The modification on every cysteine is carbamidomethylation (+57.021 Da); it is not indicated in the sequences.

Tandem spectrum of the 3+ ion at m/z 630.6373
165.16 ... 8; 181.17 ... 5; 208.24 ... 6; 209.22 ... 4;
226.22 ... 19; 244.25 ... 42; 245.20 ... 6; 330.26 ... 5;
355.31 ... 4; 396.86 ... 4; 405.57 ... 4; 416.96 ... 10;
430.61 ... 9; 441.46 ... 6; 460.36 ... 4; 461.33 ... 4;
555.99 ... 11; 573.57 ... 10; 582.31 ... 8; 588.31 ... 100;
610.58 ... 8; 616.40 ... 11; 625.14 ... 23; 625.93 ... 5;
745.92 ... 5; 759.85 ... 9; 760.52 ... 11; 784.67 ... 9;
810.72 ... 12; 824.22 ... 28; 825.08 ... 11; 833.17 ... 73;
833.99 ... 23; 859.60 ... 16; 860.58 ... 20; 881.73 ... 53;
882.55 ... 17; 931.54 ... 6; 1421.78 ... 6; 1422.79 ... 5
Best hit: none found
Neutral mass: 1888.890 Da

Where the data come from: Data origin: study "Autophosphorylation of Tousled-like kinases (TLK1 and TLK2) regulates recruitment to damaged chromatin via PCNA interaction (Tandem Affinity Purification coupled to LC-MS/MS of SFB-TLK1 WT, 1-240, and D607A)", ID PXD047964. Sample origin: Homo sapiens. The sample: strain: HEK293T; material: cells; treatment: tandem affinity purification with SFB-TLK1 bait; extract: streptavidin and S-protein affinity purified complexes. Proteins were cut into peptides with trypsin. Which instrument? Orbitrap Fusion Lumos. Fragment m/z values are accurate only to about 0.5.